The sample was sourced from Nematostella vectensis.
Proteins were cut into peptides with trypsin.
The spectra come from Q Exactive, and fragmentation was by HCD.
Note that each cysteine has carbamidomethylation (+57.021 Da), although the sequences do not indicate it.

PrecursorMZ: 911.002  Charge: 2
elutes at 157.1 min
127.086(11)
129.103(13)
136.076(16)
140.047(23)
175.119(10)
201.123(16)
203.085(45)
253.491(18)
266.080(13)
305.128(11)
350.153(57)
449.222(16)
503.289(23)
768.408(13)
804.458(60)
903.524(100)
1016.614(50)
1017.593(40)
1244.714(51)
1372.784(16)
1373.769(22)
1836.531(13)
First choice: AMFVQDLIVSTLGSALR
Assignment confidence: 0.99
Modified residues: none | Protein match: RING-type E3 ubiquitin transferase (NEMVEDRAFT_v1g189692, A7SGR5) | Position in protein: 308-324 | Organism: Nematostella vectensis | Residues whose order the peaks leave open: A1-M2, D6-L7, S10-L12, G13-L16
Identified fragments: 175.119 (y1) | 203.085 (b2) | 350.153 (b3) | 449.222 (b4) | 503.289 (y5) | 804.458 (y8) | 903.524 (y9) | 1016.614 (y10) | 1244.714 (y12) | 1372.784 (y13)